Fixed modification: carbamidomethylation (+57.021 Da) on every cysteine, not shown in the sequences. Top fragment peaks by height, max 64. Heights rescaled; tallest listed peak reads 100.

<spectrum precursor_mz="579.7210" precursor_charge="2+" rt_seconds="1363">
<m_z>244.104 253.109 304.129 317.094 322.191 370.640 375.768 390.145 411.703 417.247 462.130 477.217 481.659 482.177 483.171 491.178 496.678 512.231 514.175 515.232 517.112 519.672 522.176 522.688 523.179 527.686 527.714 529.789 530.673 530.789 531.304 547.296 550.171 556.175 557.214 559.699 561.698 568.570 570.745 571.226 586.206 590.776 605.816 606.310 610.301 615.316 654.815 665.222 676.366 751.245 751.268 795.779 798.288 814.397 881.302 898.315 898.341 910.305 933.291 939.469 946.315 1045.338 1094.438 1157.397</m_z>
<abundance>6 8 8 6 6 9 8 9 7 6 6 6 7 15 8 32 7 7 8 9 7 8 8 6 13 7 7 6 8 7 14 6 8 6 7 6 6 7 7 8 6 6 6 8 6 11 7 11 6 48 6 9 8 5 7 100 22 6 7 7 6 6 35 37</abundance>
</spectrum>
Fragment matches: 390.145 -> y2 +Y[Phospho]K, 550.171 -> y3 +C, 751.245 -> y5 +SN, 898.315 -> y6 +F, 1045.338 -> y7 +M[Oxidation], 523.179 -> y7²⁺, 491.178 -> y7-CH4SO²⁺, 514.175 -> y7-H2O²⁺, 477.217 -> b4-H2O
Top candidate: LM[Oxidation]FSNCY[Phospho]K (99%)
PTMs: oxidation on M2 and phosphorylation on Y7
Monoisotopic mass: 1157.4287 Da
Matched intensity: 33%
Backbone bonds with an ion: 5 of 7
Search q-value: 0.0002
Neutral mass: 1157.427 Da
Order not shown by the fragments: S4-N5, Y7-K8

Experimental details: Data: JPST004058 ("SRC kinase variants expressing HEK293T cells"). Organism(s): Homo sapiens. Sample details: strain: HEK293T; material: cell lysate; extract: TiO2 phosphopeptide enrichment. Digest: trypsin.